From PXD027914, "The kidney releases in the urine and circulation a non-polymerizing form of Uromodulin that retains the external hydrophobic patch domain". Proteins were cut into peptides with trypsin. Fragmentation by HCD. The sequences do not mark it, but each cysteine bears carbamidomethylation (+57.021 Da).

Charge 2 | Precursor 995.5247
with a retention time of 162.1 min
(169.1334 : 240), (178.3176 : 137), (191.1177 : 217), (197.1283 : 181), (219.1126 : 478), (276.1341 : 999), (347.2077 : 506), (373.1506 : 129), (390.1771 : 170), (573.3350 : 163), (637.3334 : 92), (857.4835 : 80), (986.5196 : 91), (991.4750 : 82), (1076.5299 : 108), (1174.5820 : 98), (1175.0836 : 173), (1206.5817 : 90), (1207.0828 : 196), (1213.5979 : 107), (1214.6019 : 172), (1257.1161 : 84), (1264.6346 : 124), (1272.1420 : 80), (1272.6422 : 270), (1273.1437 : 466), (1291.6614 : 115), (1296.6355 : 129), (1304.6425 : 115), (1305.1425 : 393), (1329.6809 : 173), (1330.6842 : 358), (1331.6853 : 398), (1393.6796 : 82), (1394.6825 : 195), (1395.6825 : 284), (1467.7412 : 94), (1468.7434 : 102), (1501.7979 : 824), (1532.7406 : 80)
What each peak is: 857.4835 [y8]; 986.5196 [y9 +E]; 1291.6614 [y12 +SAF]; 1501.7979 [y14 +PL]; 276.1341 [b2 +QF]; 390.1771 [b3 +N]; 637.3334 [y12-H2O 2+]; 373.1506 [b3-NH3]
ID: QFNVPLSAFEGIQEALAR - 80%; else something else - 20%
Measured neutral mass: 1989.035 Da